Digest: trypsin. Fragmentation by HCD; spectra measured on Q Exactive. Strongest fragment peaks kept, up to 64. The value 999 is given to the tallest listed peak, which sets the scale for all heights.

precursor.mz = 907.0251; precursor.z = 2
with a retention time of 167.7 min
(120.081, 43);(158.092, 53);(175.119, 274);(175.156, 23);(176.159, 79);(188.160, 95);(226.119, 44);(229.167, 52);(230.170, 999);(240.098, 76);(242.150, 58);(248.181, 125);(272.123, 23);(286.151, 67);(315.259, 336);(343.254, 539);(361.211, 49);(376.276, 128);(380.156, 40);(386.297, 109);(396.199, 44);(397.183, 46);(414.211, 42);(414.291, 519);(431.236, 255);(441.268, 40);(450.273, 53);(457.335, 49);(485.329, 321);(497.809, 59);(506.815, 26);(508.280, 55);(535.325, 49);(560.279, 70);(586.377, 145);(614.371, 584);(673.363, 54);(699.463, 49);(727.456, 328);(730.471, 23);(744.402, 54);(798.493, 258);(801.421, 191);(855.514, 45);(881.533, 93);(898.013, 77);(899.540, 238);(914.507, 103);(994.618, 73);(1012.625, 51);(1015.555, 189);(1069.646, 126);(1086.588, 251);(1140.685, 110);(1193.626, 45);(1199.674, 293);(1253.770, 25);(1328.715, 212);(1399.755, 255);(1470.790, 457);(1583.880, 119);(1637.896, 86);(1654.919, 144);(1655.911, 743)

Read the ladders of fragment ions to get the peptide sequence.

Charge 2+ and m/z 907.0251 put the neutral mass of the precursor at 1812.036 Da.

y series from the C-terminal end, starting value H2O + H+ (19.018):
y1 175.119: +156.101 = R
y3 431.236: +256.117 = tentatively Q + Q
y4 560.279: +129.043 = E
y5 673.363: +113.084 = L/I
y6 744.402: +71.039 = A
y7 801.421: +57.019 = G
y8 914.507: +113.086 = L/I
y9 1015.555: +101.048 = T
y10 1086.588: +71.033 = A
y11 1199.674: +113.086 = L/I
y12 1328.715: +129.041 = E
y13 1399.755: +71.040 = A
y14 1470.790: +71.035 = A
Last y ion to MH+: 342.25 = L/I with the terminal +229.16

The b-ion series, read from the N-terminus, with a start of 1.007 (one proton):
b1 343.254: +342.247 = L/I with the terminal +229.16
b2 414.291: +71.037 = A
b3 485.329: +71.038 = A
b4 614.371: +129.042 = E
b5 727.456: +113.085 = L/I
b6 798.493: +71.037 = A
b7 899.540: +101.047 = T
b8 1012.625: +113.085 = L/I
b9 1069.646: +57.021 = G
b10 1140.685: +71.039 = A
b11 1253.770: +113.085 = L/I

Putting the steps together: (+229.16)-LAAELATLGALE(256.117 Da)R. This is not a full sequence. L = Leu or Ile.

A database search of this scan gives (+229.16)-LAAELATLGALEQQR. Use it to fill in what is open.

- QQ: calculated 256.117, observed 256.117
Peptide mass: 1812.031 Da (calculated).

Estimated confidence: 0.99
Peak assignments:
* 230.170 = intact tag
* 614.371 = b4
* 343.254 = b1
* 414.291 = b2
* 1470.790 = y14
* 315.259 = a1
* 727.456 = b5
* 485.329 = b3
* 1199.674 = y11
* 175.119 = y1
* 798.493 = b6
* 431.236 = y3
* 1399.755 = y13
* 1086.588 = y10
* 899.540 = b7
* 1328.715 = y12
* 801.421 = y7
* 1015.555 = y9
* 586.377 = a4
* 1069.646 = b9
* 1140.685 = b10
* 386.297 = a2
* 914.507 = y8
* 881.533 = b7-H2O
* 898.013 = p-H2O^2
* 994.618 = b8-H2O
* 560.279 = y4
* 286.151 = y2-NH3
* 242.150 = int LGA
* 508.280 = y9^2
* 673.363 = y5
* 744.402 = y6
* 158.092 = y1-NH3
* 1012.625 = b8
* 457.335 = a3
* 699.463 = a5
* 414.211 = y3-NH3
* 1253.770 = b11
* 272.123 = int AAE